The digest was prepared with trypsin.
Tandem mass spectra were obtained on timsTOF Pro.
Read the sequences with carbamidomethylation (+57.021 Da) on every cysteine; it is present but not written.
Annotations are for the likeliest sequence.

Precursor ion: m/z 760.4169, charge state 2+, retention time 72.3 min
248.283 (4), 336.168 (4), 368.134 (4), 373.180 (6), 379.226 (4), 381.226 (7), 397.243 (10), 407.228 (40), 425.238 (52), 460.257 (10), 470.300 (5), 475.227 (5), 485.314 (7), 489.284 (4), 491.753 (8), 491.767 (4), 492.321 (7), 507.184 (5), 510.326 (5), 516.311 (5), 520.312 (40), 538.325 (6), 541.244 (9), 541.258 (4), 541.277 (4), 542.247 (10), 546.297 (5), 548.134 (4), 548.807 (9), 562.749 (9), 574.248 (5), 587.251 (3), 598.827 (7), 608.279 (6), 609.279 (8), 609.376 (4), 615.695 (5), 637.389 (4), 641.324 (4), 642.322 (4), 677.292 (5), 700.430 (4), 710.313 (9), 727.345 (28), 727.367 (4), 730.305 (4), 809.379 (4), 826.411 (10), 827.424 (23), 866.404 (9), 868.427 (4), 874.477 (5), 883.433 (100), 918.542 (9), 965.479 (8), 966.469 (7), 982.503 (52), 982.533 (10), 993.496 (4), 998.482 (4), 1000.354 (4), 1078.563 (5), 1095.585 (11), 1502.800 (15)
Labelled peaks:
  397.243 a4
  407.228 b4-H2O
  425.238 b4
  491.753 y9²⁺
  510.326 a5
  520.312 b5-H2O
  538.325 b5
  541.244 y4
  637.389 b6
  710.313 y6-NH3
  727.345 y6
  809.379 y7-NH3
  826.411 y7
  866.404 y8-NH3
  883.433 y8
  965.479 y9-NH3
  982.503 y9
  1078.563 y10-NH3
  1095.585 y10
Peptide: [Gln->pyro-Glu]-QVLTLVGVSVHNDR
How sure: almost certain
Calculated monoisotopic mass: 1518.8154 Da | Error: +2.5 ppm | Share of listed intensity explained: 60% | Backbone bonds with an ion: 6 of 13 | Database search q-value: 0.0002 | Measured neutral mass: 1518.819 Da